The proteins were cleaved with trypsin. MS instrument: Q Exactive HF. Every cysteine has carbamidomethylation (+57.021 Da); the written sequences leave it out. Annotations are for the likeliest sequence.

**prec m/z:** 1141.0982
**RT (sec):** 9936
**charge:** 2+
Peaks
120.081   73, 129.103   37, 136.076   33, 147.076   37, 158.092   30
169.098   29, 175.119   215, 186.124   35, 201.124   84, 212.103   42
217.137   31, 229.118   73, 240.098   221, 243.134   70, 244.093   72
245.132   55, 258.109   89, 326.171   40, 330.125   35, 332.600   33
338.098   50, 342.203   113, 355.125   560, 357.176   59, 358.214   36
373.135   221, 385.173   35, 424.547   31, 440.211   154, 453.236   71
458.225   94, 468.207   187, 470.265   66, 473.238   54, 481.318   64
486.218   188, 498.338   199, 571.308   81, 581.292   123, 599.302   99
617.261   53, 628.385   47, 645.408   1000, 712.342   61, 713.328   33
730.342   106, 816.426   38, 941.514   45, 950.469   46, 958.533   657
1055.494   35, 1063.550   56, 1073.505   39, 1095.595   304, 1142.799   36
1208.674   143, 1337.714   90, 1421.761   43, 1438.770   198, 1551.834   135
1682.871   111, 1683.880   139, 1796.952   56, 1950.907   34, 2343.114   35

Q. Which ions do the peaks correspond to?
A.
175.119 y1 +R
498.338 y4 +PLL
645.408 y5 +F
958.533 y8 +PTD
1095.595 y9 +H
1208.674 y10 +L
1337.714 y11 +E
1438.770 y12 +T
1551.834 y13 +L
1682.871 y14 +M
258.109 b2 +EQ
373.135 b3 +D
486.218 b4 +L
599.302 b5 +L
730.342 b6 +M
1073.505 b9 +LTE
158.092 y1-NH3
481.318 y4-NH3
628.385 y5-NH3
941.514 y8-NH3
1421.761 y12-NH3
240.098 b2-H2O
355.125 b3-H2O
468.207 b4-H2O
581.292 b5-H2O
712.342 b6-H2O
713.328 b6-NH3
1055.494 b9-H2O
458.225 a4
571.308 a5
201.124 int DL-CO
217.137 int LM-CO
229.118 int DL
243.134 int EL
244.093 int QD
245.132 int LM
342.203 int DLL
357.176 int QDL
358.214 int LLM
473.238 int DLLM
120.081 imm. F
1683.880 y14 isotope

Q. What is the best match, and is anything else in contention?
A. EQDLLMLTELHPTDFPLLR
Match confidence: 0.99
Not ruled out: none close

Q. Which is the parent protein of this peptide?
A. Ribosomal RNA large subunit methyltransferase J (rlmJ, B4EZ76, Proteus mirabilis), residues 110 to 128.

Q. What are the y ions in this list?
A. y1, y4, y5, y8, y9, y10, y11, y12, y13 and y14.